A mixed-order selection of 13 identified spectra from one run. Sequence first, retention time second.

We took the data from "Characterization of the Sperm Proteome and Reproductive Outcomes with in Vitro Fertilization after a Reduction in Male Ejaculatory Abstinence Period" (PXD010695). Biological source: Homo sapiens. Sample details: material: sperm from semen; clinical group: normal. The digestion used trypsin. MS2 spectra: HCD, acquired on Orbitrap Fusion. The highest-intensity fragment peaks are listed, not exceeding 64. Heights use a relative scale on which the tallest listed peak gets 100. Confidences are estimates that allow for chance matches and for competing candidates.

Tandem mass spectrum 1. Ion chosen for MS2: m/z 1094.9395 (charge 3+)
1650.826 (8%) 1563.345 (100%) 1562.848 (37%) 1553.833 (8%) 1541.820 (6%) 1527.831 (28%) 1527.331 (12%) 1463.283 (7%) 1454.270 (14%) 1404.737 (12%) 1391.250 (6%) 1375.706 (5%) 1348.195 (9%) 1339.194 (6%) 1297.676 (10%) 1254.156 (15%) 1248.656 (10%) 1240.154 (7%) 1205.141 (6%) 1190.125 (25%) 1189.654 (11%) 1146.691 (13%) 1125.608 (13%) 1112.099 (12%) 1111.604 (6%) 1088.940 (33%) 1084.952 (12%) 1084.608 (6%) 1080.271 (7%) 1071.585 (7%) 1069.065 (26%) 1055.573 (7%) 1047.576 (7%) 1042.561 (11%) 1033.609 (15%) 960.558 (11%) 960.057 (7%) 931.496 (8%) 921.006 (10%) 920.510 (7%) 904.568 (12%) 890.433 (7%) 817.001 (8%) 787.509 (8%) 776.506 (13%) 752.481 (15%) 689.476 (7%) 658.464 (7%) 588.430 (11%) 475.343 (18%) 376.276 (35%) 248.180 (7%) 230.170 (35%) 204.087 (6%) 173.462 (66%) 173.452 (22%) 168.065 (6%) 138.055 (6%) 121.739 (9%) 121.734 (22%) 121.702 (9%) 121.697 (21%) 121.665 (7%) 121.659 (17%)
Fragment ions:
376.276 → y1+
475.343 → y2+
588.430 → y3+
689.476 → y4+
776.506 → y5+
904.568 → y6+
1033.609 → y7+
1146.691 → y8+
752.481 → y9++
817.001 → y10++
1047.576 → y14++
1112.099 → y15++
1205.141 → y16++
1248.656 → y17++
658.464 → b2+
787.509 → b3+
1189.654 → b6+
1650.826 → b10+
890.433 → b11++
1069.065 → b12++
1125.608 → b13++
1190.125 → b14++
1254.156 → b15++
1297.676 → b16++
1348.195 → b17++
1404.737 → b18++
1454.270 → b19++
1240.154 → y17-NH3++
1339.194 → b17-H2O++
1088.940 → prec-H2O+++
230.170 → intact tag
Candidate: (tmt)-AK(tmt)ESWEMNSEEK(tmt)LEQSTIVK(tmt)
Assignment confidence: 99%
Elution time: 25.1 minutes

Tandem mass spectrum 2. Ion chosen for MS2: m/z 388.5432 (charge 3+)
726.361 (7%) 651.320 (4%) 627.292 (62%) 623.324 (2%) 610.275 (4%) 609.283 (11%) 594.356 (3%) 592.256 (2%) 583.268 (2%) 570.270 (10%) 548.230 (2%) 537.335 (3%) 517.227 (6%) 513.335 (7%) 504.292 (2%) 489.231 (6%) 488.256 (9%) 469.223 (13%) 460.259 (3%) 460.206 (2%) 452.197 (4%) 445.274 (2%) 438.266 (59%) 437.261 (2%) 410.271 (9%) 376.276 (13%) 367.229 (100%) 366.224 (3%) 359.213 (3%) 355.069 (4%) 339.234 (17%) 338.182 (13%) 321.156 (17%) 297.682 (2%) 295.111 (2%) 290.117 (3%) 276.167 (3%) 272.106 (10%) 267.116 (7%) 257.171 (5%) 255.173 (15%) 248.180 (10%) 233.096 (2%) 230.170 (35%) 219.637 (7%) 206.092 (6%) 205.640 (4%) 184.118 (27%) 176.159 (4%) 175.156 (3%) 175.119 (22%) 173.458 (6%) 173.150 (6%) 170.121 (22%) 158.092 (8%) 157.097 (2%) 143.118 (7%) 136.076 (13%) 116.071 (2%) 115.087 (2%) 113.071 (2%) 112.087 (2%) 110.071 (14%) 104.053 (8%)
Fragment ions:
175.119 → y1+
338.182 → y2+
469.223 → y3+
570.270 → y4+
627.292 → y5+
726.361 → y6+
367.229 → b1+
184.118 → b1++
438.266 → b2+
219.637 → b2++
537.335 → b3+
594.356 → b4+
297.682 → b4++
158.092 → y1-NH3+
321.156 → y2-NH3+
452.197 → y3-NH3+
609.283 → y5-H2O+
339.234 → a1+
410.271 → a2+
157.097 → int VG
233.096 → int TM
267.116 → int MY-CO
272.106 → int GTM-H2O
290.117 → int GTM
295.111 → int MY
104.053 → imm(M)
110.071 → imm(H)
112.087 → imm(R-NH3)
136.076 → imm(Y)
230.170 → intact tag
Candidate: (tmt)-HAVGTMYR
Assignment confidence: 99%
Elution time: 11.5 minutes

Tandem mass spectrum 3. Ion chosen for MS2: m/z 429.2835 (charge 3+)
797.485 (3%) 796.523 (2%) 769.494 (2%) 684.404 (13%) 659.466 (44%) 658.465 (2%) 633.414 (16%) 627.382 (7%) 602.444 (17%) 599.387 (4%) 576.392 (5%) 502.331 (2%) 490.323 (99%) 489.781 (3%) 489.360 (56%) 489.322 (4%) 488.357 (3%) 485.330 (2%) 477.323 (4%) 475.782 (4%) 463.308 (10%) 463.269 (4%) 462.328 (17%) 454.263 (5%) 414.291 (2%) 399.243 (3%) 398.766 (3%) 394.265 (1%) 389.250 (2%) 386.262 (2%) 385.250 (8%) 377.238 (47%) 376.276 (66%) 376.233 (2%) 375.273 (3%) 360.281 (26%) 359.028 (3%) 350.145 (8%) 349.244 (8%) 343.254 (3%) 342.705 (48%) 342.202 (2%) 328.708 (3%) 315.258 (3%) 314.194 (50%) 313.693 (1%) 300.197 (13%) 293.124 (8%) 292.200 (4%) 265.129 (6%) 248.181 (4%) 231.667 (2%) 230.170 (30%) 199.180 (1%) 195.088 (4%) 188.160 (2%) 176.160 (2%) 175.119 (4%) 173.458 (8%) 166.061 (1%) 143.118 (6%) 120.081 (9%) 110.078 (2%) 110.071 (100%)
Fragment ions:
376.276 → y1+
489.360 → y2+
602.444 → y3+
659.466 → y4+
796.523 → y5+
398.766 → y5++
377.238 → b1+
490.323 → b2+
627.382 → b3+
314.194 → b3++
684.404 → b4+
342.705 → b4++
797.485 → b5+
399.243 → b5++
349.244 → a1+
462.328 → a2+
599.387 → a3+
769.494 → a5+
195.088 → int HG
110.071 → imm(H)
120.081 → imm(F)
230.170 → intact tag
Candidate: (tmt)-FIHGLIK(tmt)
Assignment confidence: 99%
Elution time: 24.3 minutes

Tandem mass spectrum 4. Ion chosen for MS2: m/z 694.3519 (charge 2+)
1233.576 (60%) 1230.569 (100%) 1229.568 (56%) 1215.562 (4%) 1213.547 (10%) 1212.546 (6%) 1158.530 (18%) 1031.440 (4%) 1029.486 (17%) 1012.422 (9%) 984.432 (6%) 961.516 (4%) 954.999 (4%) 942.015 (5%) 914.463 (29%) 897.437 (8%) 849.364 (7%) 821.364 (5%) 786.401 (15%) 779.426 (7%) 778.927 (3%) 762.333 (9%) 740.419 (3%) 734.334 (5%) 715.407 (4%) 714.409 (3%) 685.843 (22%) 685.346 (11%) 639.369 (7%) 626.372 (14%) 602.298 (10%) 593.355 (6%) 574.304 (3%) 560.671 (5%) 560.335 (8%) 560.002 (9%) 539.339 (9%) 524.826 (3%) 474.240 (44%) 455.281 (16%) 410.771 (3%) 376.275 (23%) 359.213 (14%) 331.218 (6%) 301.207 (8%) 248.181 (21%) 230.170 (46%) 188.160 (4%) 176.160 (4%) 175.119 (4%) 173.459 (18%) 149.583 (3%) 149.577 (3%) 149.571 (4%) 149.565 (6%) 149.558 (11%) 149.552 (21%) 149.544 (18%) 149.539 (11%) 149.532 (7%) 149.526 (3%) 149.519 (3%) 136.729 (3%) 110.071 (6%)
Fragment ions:
376.275 → y1+
539.339 → y2+
626.372 → y3+
786.401 → y4+
914.463 → y5+
1029.486 → y6+
359.213 → b1+
474.240 → b2+
602.298 → b3+
762.333 → b4+
849.364 → b5+
1012.422 → b6+
897.437 → y5-NH3+
331.218 → a1+
574.304 → a3+
734.334 → a4+
821.364 → a5+
984.432 → a6+
685.346 → prec-H2O++
685.843 → prec-NH3++
230.170 → intact tag
Candidate: (tmt)-EDQC(cam)SYK(tmt)
Assignment confidence: 99%
Elution time: 13.9 minutes

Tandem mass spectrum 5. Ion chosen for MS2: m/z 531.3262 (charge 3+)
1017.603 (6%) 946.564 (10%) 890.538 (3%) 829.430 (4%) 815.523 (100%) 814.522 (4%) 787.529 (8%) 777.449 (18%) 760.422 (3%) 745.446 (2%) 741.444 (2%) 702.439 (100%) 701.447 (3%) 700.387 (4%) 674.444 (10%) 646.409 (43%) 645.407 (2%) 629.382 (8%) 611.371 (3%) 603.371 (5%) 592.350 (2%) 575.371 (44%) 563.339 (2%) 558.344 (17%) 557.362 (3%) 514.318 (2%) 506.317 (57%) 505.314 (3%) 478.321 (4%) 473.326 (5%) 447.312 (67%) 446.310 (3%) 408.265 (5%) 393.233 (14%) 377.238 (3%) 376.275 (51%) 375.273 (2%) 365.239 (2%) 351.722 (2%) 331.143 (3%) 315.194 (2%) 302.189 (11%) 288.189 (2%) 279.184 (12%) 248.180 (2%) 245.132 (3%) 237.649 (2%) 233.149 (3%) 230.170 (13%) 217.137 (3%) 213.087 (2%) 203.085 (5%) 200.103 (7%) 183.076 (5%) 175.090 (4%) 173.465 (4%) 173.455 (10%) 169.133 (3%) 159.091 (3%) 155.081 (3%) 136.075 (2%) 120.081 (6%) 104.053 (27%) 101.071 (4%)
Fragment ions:
376.275 → y1+
447.312 → y2+
575.371 → y3+
288.189 → y3++
646.409 → y4+
777.449 → y5+
890.538 → y6+
393.233 → b1+
506.317 → b2+
603.371 → b3+
702.439 → b4+
815.523 → b5+
946.564 → b6+
1017.603 → b7+
557.362 → y3-H2O+
558.344 → y3-NH3+
629.382 → y4-NH3+
315.194 → y4-NH3++
760.422 → y5-NH3+
365.239 → a1+
478.321 → a2+
674.444 → a4+
787.529 → a5+
175.090 → int MA-CO
200.103 → int AQ
203.085 → int MA
217.137 → int LM-CO
245.132 → int LM
331.143 → int MAQ
101.071 → imm(Q)
104.053 → imm(M)
136.075 → imm(Y)
230.170 → intact tag
Candidate: (tmt)-YIPVLMAQAK(tmt)
Assignment confidence: 99%
Elution time: 31.2 minutes

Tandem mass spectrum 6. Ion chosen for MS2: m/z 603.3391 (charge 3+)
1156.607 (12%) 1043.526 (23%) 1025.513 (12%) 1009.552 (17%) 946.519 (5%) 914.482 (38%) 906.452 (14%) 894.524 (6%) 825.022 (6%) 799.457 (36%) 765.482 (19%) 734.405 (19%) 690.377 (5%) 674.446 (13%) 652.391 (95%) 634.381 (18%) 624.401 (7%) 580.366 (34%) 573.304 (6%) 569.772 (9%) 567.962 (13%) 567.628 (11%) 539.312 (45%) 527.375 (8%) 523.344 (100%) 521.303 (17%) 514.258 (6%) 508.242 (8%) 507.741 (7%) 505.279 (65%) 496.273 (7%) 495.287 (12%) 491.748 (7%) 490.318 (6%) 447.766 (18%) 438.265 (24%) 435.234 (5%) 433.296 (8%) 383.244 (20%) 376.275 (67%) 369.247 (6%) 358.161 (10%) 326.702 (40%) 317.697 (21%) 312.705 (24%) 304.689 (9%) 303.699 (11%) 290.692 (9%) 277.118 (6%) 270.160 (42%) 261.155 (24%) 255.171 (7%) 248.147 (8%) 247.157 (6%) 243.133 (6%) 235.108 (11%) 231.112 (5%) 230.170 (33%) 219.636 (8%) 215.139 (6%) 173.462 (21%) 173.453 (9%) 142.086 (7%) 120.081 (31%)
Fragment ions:
376.275 → y1+
523.344 → y2+
799.457 → y4+
914.482 → y5+
1043.526 → y6+
438.265 → b2+
219.636 → b2++
539.312 → b3+
270.160 → b3++
652.391 → b4+
326.702 → b4++
765.482 → b5+
383.244 → b5++
894.524 → b6+
447.766 → b6++
1009.552 → b7+
505.279 → b7++
1025.513 → y6-H2O+
521.303 → b3-H2O+
261.155 → b3-H2O++
634.381 → b4-H2O+
317.697 → b4-H2O++
496.273 → b7-H2O++
624.401 → a4+
215.139 → int TL
243.133 → int LE
277.118 → int FE
358.161 → int LED
120.081 → imm(F)
230.170 → intact tag
Candidate: (tmt)-AHTLLEDFEFK(tmt)
Assignment confidence: 99%
Elution time: 31.2 minutes

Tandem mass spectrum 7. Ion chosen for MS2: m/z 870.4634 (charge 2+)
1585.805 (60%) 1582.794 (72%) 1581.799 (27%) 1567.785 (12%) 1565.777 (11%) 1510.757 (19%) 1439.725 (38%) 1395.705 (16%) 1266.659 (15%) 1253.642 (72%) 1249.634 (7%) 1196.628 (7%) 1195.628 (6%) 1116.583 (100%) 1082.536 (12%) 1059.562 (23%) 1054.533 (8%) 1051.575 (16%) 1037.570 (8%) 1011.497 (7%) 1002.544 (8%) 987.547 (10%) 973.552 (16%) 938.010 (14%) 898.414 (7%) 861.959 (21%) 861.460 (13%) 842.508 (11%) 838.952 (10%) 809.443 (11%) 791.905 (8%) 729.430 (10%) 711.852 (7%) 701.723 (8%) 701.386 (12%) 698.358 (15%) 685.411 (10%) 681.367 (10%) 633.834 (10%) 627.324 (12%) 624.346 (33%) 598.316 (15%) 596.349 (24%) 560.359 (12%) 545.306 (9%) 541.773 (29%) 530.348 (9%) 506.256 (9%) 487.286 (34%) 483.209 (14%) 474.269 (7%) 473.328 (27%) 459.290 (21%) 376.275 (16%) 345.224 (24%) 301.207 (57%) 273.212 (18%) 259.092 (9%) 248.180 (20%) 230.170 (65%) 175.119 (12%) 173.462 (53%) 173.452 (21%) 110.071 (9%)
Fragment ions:
175.119 → y1+
345.224 → y3+
474.269 → y4+
545.306 → y5+
729.430 → y7+
842.508 → y8+
1002.544 → y9+
1059.562 → y10+
1116.583 → y11+
1253.642 → y12+
627.324 → y12++
1439.725 → y13+
301.207 → b1+
487.286 → b2+
624.346 → b3+
681.367 → b4+
898.414 → b6+
1011.497 → b7+
506.256 → b7++
1082.536 → b8+
541.773 → b8++
1195.628 → b9+
598.316 → b9++
1266.659 → b10+
633.834 → b10++
1395.705 → b11+
698.358 → b11++
711.852 → y13-NH3++
273.212 → a1+
459.290 → a2+
596.349 → a3+
861.460 → prec-H2O++
861.959 → prec-NH3++
110.071 → imm(H)
230.170 → intact tag
1196.628 → b9+ M+1
Candidate: (tmt)-AWHGGC(cam)LALAELGR
Assignment confidence: 99%
Elution time: 25.9 minutes

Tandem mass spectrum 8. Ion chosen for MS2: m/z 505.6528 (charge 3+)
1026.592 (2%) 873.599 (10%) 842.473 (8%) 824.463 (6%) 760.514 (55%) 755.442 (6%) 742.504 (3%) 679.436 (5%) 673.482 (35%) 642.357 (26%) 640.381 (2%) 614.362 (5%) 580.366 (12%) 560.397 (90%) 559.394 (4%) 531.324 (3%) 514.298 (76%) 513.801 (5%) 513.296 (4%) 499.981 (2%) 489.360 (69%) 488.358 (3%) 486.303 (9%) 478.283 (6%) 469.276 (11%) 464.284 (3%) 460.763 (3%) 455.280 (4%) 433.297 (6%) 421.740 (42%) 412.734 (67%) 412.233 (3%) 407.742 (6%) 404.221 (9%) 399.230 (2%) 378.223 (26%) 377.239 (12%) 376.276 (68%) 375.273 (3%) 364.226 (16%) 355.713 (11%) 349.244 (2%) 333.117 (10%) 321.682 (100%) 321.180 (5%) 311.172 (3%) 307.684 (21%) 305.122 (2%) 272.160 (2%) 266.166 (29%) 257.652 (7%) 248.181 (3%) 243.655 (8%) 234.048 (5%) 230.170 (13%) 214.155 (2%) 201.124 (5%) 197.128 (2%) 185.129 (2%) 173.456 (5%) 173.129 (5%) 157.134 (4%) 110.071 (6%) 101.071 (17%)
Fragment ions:
376.276 → y1+
489.360 → y2+
560.397 → y3+
673.482 → y4+
760.514 → y5+
873.599 → y6+
377.239 → b1+
514.298 → b2+
257.652 → b2++
642.357 → b3+
321.682 → b3++
755.442 → b4+
378.223 → b4++
842.473 → b5+
421.740 → b5++
478.283 → b6++
1026.592 → b7+
513.801 → b7++
742.504 → y5-H2O+
824.463 → b5-H2O+
412.734 → b5-H2O++
469.276 → b6-H2O++
349.244 → a1+
486.303 → a2+
614.362 → a3+
499.981 → prec-NH3+++
157.134 → int LA-CO
173.129 → int LS-CO
185.129 → int LA
201.124 → int LS
272.160 → int SLA
101.071 → imm(Q)
110.071 → imm(H)
230.170 → intact tag
Candidate: (tmt)-FHQLSLAIK(tmt)
Assignment confidence: 99%
Elution time: 25.1 minutes

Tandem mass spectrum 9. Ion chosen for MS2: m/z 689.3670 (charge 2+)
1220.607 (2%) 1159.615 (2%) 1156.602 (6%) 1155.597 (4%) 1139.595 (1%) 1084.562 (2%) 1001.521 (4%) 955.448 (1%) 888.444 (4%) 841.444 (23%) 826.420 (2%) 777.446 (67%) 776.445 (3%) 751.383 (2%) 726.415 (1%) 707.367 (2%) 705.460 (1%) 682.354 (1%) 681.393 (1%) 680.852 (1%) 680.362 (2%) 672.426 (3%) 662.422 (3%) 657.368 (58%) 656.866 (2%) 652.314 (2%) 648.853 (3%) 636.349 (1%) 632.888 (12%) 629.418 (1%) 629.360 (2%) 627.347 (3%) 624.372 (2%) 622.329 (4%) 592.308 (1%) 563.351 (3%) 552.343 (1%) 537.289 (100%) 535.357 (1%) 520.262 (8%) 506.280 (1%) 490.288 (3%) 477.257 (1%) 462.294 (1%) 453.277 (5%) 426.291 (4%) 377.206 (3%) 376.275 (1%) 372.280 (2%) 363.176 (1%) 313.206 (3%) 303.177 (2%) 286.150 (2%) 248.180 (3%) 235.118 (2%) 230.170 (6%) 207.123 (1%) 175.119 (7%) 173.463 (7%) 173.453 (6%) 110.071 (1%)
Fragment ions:
175.119 → y1+
303.177 → y2+
537.289 → y4+
652.314 → y5+
751.383 → y6+
888.444 → y7+
1001.521 → y8+
377.206 → b1+
490.288 → b2+
627.347 → b3+
726.415 → b4+
841.444 → b5+
286.150 → y2-NH3+
520.262 → y4-NH3+
426.291 → b2-CH4SO+
563.351 → b3-CH4SO+
662.422 → b4-CH4SO+
777.446 → b5-CH4SO+
462.294 → a2+
657.368 → prec-CH4SO++
680.362 → prec-H2O++
680.852 → prec-NH3++
207.123 → int PH-CO
235.118 → int PH
363.176 → int PHQ
110.071 → imm(H)
230.170 → intact tag
Candidate: (tmt)-M(ox)LHVDPHQR
Assignment confidence: 99%
Elution time: 10.7 minutes

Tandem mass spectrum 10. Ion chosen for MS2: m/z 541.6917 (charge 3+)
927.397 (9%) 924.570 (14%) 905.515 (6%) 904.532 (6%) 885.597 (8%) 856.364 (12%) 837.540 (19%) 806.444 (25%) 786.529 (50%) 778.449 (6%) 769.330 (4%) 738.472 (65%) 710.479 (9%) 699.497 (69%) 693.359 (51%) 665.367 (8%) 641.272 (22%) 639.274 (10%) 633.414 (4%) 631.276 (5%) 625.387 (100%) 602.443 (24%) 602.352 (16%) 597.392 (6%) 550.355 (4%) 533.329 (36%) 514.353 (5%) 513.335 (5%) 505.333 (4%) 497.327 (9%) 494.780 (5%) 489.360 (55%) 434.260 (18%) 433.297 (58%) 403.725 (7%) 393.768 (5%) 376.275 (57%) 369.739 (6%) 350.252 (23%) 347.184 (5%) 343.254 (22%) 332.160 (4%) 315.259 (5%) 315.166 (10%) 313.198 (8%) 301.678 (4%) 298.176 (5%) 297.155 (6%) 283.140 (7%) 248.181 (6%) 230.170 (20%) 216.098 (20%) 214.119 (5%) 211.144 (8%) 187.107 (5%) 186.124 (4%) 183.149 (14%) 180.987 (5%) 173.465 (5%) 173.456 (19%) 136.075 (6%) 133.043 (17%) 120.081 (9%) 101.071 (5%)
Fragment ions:
376.275 → y1+
489.360 → y2+
602.443 → y3+
699.497 → y4+
350.252 → y4++
786.529 → y5+
393.768 → y5++
885.597 → y6+
343.254 → b1+
497.327 → b3+
625.387 → b4+
738.472 → b5+
837.540 → b6+
924.570 → b7+
315.259 → a1+
597.392 → a4+
710.479 → a5+
183.149 → int PL-CO
187.107 → int VS
211.144 → int PL
283.140 → int PGQ
298.176 → int SPL
101.071 → imm(Q)
230.170 → intact tag
Candidate: (tmt)-LPGQIVSPLLK(tmt)
Assignment confidence: 99%
Elution time: 31.5 minutes

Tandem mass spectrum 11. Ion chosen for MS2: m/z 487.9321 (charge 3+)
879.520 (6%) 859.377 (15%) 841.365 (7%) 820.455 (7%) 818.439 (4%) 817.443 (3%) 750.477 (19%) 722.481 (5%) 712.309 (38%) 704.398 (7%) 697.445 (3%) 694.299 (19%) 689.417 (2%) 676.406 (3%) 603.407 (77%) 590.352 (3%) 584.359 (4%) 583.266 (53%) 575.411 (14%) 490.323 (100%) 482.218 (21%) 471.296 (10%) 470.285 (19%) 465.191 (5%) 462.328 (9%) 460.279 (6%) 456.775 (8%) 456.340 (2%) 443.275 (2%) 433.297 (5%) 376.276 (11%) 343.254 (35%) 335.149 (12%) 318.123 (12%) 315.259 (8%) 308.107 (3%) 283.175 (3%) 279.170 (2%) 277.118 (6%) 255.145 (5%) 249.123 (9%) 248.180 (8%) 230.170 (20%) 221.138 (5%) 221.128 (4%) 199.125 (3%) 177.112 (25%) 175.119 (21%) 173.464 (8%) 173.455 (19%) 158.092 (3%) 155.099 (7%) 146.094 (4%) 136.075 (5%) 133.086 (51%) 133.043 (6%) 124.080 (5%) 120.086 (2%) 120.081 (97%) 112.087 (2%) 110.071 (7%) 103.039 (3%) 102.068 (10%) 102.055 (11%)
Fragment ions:
175.119 → y1+
335.149 → y2+
482.218 → y3+
583.266 → y4+
712.309 → y5+
859.377 → y6+
343.254 → b1+
490.323 → b2+
603.407 → b3+
750.477 → b4+
879.520 → b5+
158.092 → y1-NH3+
318.123 → y2-NH3+
465.191 → y3-NH3+
694.299 → y5-H2O+
841.365 → y6-H2O+
315.259 → a1+
462.328 → a2+
575.411 → a3+
722.481 → a4+
221.128 → int TF-CO
249.123 → int TF
277.118 → int FE
308.107 → int FC(cam)
102.055 → imm(E)
112.087 → imm(R-NH3)
120.081 → imm(F)
133.043 → imm(C(cam))
230.170 → intact tag
Candidate: (tmt)-LFIFETFC(cam)R
Assignment confidence: 99%
Elution time: 35.6 minutes

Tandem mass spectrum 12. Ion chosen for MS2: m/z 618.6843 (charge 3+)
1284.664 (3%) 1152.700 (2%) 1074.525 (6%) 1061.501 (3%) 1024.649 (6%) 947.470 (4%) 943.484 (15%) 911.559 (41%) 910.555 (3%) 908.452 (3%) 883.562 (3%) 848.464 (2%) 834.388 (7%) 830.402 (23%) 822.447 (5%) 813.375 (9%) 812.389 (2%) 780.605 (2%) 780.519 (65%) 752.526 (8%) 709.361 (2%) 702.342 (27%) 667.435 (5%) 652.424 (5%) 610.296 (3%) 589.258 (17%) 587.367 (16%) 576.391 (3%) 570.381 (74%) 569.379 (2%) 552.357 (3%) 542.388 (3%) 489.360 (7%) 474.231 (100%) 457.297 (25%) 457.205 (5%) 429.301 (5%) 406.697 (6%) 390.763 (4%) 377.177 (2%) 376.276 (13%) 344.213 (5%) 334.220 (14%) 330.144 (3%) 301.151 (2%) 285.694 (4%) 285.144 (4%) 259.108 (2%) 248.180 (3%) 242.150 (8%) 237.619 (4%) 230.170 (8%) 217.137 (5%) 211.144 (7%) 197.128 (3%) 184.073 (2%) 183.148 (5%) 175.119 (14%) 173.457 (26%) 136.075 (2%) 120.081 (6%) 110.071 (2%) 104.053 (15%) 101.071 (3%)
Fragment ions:
175.119 → y1+
377.177 → y3+
474.231 → y4+
237.619 → y4++
589.258 → y5+
702.342 → y6+
830.402 → y7+
943.484 → y8+
1074.525 → y9+
1284.664 → y11+
344.213 → b1+
457.297 → b2+
570.381 → b3+
667.435 → b4+
780.519 → b5+
911.559 → b6+
1024.649 → b7+
1152.700 → b8+
457.205 → y4-NH3+
812.389 → y7-H2O+
813.375 → y7-NH3+
406.697 → y7-H2O++
429.301 → a2+
542.388 → a3+
752.526 → a5+
883.562 → a6+
183.148 → int LP-CO
211.144 → int LP
242.150 → int LQ
101.071 → imm(Q)
104.053 → imm(M)
230.170 → intact tag
Candidate: (tmt)-NLLPLMLQIDPSDR
Assignment confidence: 99%
Elution time: 35.1 minutes

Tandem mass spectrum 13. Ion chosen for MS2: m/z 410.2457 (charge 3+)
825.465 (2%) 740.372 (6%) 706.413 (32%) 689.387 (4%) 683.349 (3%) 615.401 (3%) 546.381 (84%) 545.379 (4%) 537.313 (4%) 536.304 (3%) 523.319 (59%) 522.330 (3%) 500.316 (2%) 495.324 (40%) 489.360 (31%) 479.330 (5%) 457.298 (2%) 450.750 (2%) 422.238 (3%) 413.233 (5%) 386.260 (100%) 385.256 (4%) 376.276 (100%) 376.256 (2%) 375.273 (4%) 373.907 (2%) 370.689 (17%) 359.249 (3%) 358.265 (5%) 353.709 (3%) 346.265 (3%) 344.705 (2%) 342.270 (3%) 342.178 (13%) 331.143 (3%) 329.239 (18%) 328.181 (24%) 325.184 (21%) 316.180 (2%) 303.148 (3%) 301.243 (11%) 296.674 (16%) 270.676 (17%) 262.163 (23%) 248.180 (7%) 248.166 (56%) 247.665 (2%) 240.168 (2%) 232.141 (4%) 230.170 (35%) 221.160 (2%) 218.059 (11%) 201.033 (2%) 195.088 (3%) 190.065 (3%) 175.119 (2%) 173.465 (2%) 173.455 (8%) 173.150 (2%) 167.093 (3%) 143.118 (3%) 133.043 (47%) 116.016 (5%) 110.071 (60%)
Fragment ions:
376.276 → y1+
489.360 → y2+
546.381 → y3+
706.413 → y4+
353.709 → y4++
422.238 → y5++
450.750 → y6++
329.239 → b1+
386.260 → b2+
523.319 → b3+
262.163 → b3++
683.349 → b4+
342.178 → b4++
740.372 → b5+
370.689 → b5++
359.249 → y1-NH3+
689.387 → y4-NH3+
301.243 → a1+
358.265 → a2+
495.324 → a3+
167.093 → int GH-CO
190.065 → int C(cam)G-CO
195.088 → int GH
218.059 → int C(cam)G
331.143 → int C(cam)GI
110.071 → imm(H)
133.043 → imm(C(cam))
230.170 → intact tag
Candidate: (tmt)-VGHC(cam)GIK(tmt)
Assignment confidence: 99%
Elution time: 13.0 minutes